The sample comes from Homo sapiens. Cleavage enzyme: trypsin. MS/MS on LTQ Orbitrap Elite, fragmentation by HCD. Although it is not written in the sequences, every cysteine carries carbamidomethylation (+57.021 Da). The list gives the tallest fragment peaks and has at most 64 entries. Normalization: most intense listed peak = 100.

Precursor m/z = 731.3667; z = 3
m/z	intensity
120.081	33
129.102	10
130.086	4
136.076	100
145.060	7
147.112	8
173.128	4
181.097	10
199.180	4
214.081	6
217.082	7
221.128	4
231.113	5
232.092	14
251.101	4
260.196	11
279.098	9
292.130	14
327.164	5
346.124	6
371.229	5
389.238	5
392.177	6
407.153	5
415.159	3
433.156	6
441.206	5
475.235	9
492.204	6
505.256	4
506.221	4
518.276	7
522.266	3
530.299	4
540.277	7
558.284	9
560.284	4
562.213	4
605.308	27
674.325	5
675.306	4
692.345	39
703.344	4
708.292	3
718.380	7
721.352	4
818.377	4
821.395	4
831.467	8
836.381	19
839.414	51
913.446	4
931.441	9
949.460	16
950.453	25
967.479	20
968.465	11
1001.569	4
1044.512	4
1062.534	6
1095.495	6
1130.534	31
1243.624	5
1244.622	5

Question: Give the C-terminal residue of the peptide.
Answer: Residue: lysine (K).

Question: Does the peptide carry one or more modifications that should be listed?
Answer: No reportable modification.

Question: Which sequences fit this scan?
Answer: SGSLGGVYDLLYQFSSEELK - confident

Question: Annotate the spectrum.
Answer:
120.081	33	imm. F
129.102	10	y(1)-H2O
130.086	4	y(1)-NH3
136.076	100	imm. Y
145.060	7	b(2)
147.112	8	y(1)
173.128	4	none
181.097	10	none
199.180	4	none
214.081	6	b(3)-H2O
217.082	7	internal SE
221.128	4	none
231.113	5	none
232.092	14	b(3)
251.101	4	internal YD-CO
260.196	11	y(2)
279.098	9	internal YD
292.130	14	internal YQ
327.164	5	b(4)-H2O
346.124	6	internal SEE
371.229	5	y(3)-H2O
389.238	5	y(3)
392.177	6	none
407.153	5	none
415.159	3	none
433.156	6	internal SSEE
441.206	5	b(6)-H2O
475.235	9	y(8)-H2O++
492.204	6	none
505.256	4	none
506.221	4	none
518.276	7	y(4)
522.266	3	none
530.299	4	none
540.277	7	b(7)-H2O
558.284	9	b(7)
560.284	4	none
562.213	4	none
605.308	27	y(5)
674.325	5	y(6)-H2O
675.306	4	none
692.345	39	y(6)
703.344	4	b(8)-H2O
708.292	3	none
718.380	7	none
721.352	4	b(8)
818.377	4	b(9)-H2O
821.395	4	y(7)-H2O
831.467	8	none
836.381	19	b(9)
839.414	51	y(7)
913.446	4	none
931.441	9	b(10)-H2O
949.460	16	b(10)
950.453	25	y(8)-NH3
967.479	20	y(8)
968.465	11	none
1001.569	4	none
1044.512	4	y(19)-NH3++
1062.534	6	b(11)
1095.495	6	none
1130.534	31	y(9)
1243.624	5	y(10)
1244.622	5	y(10) M+1

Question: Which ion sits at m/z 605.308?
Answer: The signal at m/z 605.308 corresponds to y(5), namely the last 5 residues (SEELK), charge 1+.